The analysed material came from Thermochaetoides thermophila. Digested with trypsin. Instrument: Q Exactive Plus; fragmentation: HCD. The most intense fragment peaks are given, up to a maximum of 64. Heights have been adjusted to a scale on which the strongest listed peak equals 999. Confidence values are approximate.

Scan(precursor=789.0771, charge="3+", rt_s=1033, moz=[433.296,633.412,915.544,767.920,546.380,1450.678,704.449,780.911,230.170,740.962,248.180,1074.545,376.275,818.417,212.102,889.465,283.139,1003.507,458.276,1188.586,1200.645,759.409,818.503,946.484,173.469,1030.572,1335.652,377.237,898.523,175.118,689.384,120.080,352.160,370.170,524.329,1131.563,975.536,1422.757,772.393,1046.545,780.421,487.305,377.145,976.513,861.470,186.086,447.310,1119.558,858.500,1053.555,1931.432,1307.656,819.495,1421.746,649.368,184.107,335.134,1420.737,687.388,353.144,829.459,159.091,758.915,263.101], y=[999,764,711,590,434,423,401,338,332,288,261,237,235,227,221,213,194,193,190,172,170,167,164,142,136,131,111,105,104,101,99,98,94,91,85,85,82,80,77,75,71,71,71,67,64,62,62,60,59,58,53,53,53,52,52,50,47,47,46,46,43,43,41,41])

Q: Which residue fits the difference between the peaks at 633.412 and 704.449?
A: The difference is 71.037, which corresponds to alanine (A), residue mass 71.037.

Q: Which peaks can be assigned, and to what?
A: 376.28 [y1]; 433.30 [y2]; 546.38 [y3]; 633.41 [y4]; 704.45 [y5]; 915.54 [y7]; 458.28 [y7^2]; 1030.57 [y8]; 689.38 [b4]; 889.47 [b6]; 946.48 [b7]; 1003.51 [b8]; 1074.55 [b9]; 1131.56 [b10]; 1188.59 [b11]; 1335.65 [b12]; 1450.68 [b13]; 898.52 [y7-17]; 861.47 [a6]; 1046.55 [a9]; 1307.66 [a12]; 184.11 [internal PN-28]; 186.09 [internal NA]; 212.10 [internal PN]; 263.10 [internal FD]; 283.14 [internal PNA]; 370.17 [internal PNAS]; 377.15 [internal GGFD]; 487.31 [internal EK[TMT6plex]]; 687.39 [internal EK[TMT6plex]EA]; 120.08 [immonium F]; 230.17 [tag ion]

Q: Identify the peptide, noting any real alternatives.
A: AMEK[TMT6plex]EAGGAGGFDPNASIGK[TMT6plex]
Probability correct: 0.99

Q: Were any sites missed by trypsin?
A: 1, after K4.

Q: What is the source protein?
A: Putative heat shock protein (CTHT_0055270, G0SBY8, Chaetomium thermophilum), residues 118 to 137.

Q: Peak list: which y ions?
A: y1, y2, y3, y4, y5, y7 and y8.